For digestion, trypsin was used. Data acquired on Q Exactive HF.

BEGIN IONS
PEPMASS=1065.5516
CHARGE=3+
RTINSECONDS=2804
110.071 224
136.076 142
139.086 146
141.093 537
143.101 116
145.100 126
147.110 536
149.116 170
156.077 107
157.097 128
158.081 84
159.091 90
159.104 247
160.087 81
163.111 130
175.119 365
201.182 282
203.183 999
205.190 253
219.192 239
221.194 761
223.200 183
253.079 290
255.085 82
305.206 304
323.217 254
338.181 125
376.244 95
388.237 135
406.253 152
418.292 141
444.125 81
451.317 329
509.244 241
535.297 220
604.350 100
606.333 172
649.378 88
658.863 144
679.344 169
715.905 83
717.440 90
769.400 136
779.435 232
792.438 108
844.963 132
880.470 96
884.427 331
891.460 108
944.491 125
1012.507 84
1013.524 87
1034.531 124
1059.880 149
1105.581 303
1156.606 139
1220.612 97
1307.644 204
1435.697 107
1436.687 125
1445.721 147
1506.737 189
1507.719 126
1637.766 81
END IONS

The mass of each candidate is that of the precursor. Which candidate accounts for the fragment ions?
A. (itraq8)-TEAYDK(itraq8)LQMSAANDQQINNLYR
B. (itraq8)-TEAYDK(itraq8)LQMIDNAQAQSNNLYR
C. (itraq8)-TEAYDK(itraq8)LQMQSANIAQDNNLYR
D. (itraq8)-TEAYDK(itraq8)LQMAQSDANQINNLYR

(D)

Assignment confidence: 0.99
Matched peaks: immonium Y (136.08); y1 (175.12); y2 (338.18); b1 (406.25); b2 (535.30); b3 (606.33); b6++ (658.86); y5 (679.34); b4 (769.40); b8++ (779.44); y6 (792.44); b9++ (844.96); b10++ (880.47); b5 (884.43); b11++ (944.49); y8 (1034.53); precursor-NH3+++ (1059.88); y9 (1105.58); y10 (1220.61); y11 (1307.64); y12 (1435.70); y13 (1506.74); y14 (1637.77)